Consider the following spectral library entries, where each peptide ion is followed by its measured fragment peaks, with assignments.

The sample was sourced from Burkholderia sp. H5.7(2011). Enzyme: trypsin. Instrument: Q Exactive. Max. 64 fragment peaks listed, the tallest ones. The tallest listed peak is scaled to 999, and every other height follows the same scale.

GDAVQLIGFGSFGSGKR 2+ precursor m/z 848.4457
120.081 51 imm F
129.102 152
136.075 56
143.117 42 internal AV-CO
147.112 59
171.112 34 internal AV
175.118 206 y1
187.144 46
209.138 135
214.153 38 internal QL-CO
228.134 109 internal VQ
230.113 34
237.134 165
242.150 49 internal QL
244.092 253 b3
297.154 50
298.142 36
299.169 38 internal AVQ
303.658 163
315.163 144 a4
343.160 170 b4
412.255 42 internal AVQL
456.243 41
468.206 55
471.221 115 b5
494.268 113
567.278 43 b6-NH3
584.302 199 b6
668.350 49
668.864 44
669.374 42
697.868 121
698.379 56
738.385 49 y7
795.409 247 y8
831.406 43
863.495 61
942.471 174 y9
999.274 43
999.498 999 y10
1112.583 526 y11
1114.580 103
1202.700 186
1203.685 103
1225.666 305 y12
1319.752 45
1353.709 144
Est. probability: 99%

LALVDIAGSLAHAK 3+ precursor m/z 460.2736
120.081 441
129.102 304 y1-H2O
147.113 131 y1
157.133 843 a2
176.060 867
176.561 999
177.060 550
185.128 857 b2
185.165 386 internal LV-CO
201.123 420 y2-NH3
213.159 121 internal LV
251.085 94
298.211 125 b3
303.647 166
303.688 316
328.186 423 internal LVD
355.205 256 y3
399.221 134 internal ALVD
426.244 197 y4
431.260 107
512.304 180 b5
537.273 137
539.327 109 y5
626.365 106 y6
683.383 880 y7
754.420 679 y8
982.527 435 y10
Est. probability: 99%

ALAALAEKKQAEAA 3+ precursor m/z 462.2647
102.055 36 imm E
110.071 250
115.087 111
120.081 37
129.102 243
130.086 55
136.075 101
143.082 114 y2-H2O
143.118 32
147.113 87
157.133 999 a2
161.092 86 y2
171.113 170
173.092 38
175.119 80
181.108 44
185.128 381 b2
185.165 36
199.108 76
201.086 64
208.973 33
209.103 117
211.143 77
240.134 60
256.165 242 b3
272.123 37 y3-H2O
327.203 57 b4
363.728 78
412.256 123
450.252 37
473.251 31 y9++
473.755 44
474.257 50
485.771 33
530.296 109
557.307 32
565.309 31 y11++
565.817 114
585.334 49
586.338 50
600.830 34 y12++
601.335 236
601.834 243
617.327 29 y6
618.325 42
629.395 44
656.370 43
657.372 55 y13++
691.357 32
715.374 33
716.390 123
726.450 214
727.462 92
745.418 39 y7
746.419 47
785.413 66
786.421 111
787.426 179
856.446 47 y8-H2O
857.453 92
875.462 51
945.497 42 y9
946.502 80
970.532 36
Est. probability: 99%